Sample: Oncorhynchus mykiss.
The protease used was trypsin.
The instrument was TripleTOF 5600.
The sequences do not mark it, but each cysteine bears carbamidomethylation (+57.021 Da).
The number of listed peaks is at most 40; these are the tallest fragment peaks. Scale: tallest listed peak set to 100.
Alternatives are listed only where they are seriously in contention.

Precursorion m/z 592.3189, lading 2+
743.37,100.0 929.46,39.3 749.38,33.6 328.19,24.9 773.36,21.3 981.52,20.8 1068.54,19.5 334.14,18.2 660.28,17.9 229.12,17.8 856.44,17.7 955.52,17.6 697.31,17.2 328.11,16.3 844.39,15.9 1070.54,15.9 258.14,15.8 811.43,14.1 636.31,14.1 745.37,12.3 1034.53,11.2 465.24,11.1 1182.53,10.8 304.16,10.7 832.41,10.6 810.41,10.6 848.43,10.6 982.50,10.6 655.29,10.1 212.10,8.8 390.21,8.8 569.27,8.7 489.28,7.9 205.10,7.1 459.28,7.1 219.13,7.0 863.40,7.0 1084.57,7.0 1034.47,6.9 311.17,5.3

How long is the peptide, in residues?
The peptide has 10 residues.

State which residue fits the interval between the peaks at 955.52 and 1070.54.
Spacing 115.02 -> aspartate (D), residue mass 115.03.

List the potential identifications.
#1 IDVIPNVEER (confidence 99%)

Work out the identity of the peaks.
- b2, 229.12
- y2, 304.16
- PNV internal, 311.17
- b3, 328.19
- y6, 743.37
- y7, 856.44
- y8, 955.52
- y9, 1070.54